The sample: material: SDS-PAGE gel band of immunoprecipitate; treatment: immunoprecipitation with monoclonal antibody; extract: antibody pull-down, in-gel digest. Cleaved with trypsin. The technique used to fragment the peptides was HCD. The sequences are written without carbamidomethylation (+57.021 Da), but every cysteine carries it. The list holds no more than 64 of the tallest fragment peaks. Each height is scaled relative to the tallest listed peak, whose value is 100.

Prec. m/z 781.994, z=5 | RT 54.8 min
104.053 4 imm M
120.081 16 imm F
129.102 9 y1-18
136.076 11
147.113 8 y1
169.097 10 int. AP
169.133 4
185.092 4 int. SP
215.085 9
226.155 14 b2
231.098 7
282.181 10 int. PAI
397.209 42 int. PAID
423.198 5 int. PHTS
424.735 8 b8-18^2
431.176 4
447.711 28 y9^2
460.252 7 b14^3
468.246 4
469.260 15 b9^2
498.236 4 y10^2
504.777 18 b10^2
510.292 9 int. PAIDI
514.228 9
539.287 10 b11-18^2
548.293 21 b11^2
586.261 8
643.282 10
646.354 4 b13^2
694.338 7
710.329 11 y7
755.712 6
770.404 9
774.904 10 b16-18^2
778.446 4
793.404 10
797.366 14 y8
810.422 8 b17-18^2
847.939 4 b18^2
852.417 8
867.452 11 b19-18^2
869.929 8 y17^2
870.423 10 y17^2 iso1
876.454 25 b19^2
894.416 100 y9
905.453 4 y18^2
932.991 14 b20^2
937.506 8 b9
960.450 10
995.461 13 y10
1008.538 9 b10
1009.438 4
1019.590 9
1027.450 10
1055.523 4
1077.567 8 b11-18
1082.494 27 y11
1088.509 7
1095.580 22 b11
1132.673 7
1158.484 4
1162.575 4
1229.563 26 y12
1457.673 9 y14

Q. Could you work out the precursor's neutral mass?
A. 3904.934 Da, found by subtracting 1.00728 from the m/z and multiplying the difference by 5.

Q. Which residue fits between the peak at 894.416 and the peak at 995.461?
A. The residue matching the gap of 101.045 is threonine (T), residue mass 101.048.

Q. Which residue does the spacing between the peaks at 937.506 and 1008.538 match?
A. That is a gap of 71.032, so it matches alanine (A) (residue mass 71.037).

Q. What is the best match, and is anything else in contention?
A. KPHTSLTTAASPVSTSAGGIMTAPAIDIFSTPSSSNSTSK
Confidence in the match: 99%

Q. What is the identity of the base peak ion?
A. m/z 894.416 is assigned as y9, that is, the last 9 residues (PSSSNSTSK), charge 1+.

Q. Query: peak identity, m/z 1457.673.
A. The annotation at m/z 1457.673 is y14, which stands for the last 14 residues (DIFSTPSSSNSTSK), charge 1+.

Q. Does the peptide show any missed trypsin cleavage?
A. There are none.